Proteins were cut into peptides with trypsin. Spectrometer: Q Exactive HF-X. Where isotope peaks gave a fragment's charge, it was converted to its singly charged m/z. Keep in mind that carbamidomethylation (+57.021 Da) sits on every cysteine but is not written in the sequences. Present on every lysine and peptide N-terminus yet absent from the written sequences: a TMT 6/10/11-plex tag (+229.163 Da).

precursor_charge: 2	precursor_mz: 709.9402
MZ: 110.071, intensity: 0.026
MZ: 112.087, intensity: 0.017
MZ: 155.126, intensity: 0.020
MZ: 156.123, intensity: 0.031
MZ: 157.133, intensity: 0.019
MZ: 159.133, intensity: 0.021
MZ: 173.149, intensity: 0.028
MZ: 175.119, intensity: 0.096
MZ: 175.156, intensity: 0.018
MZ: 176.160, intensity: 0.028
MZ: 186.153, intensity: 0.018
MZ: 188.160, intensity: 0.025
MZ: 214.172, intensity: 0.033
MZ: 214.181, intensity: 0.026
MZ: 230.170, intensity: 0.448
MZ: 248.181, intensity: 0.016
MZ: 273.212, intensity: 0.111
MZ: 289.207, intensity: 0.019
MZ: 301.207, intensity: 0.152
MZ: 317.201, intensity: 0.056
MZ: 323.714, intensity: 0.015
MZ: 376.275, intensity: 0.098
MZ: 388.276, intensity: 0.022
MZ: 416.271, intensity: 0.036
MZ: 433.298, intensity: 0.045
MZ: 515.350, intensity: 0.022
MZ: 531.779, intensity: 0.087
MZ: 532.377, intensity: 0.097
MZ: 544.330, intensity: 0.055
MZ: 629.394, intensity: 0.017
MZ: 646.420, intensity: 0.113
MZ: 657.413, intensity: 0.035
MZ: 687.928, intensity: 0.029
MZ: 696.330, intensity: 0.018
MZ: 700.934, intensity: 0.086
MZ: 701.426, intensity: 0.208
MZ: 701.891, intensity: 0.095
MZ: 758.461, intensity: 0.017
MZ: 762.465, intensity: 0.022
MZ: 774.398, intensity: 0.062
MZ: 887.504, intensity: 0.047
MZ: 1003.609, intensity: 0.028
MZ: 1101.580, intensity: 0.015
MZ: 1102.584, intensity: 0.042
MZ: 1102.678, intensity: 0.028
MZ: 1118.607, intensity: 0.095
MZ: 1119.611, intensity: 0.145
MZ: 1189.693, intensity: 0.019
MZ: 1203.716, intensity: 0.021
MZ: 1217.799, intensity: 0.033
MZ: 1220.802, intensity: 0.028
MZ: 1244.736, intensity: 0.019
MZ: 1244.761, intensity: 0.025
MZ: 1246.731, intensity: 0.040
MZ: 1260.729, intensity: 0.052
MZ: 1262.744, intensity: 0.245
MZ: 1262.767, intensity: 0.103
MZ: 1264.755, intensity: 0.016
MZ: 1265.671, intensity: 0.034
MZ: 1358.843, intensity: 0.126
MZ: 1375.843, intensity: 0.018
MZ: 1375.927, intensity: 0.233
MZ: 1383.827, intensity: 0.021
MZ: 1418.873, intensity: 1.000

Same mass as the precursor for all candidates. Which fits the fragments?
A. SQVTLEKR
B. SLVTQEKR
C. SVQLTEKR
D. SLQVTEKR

Pick C, SVQLTEKR. b and y ions matched to peaks: 8 for A, 7 for B, 12 for C and 9 for D.

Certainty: 99%
What each peak is:
mz,ion
1418.873,precursor
230.170,tag ion
701.426,precursor-NH3^2
532.377,y2
175.119,y1
700.934,precursor-H2O^2
317.201,b1
544.330,b3
887.504,b6
416.271,b2
657.413,b4
1102.678,y7
1003.609,y6
1244.761,b7
388.276,a2
515.350,y2-NH3
762.465,y4
289.207,a1
758.461,b5
112.087,imm R-NH3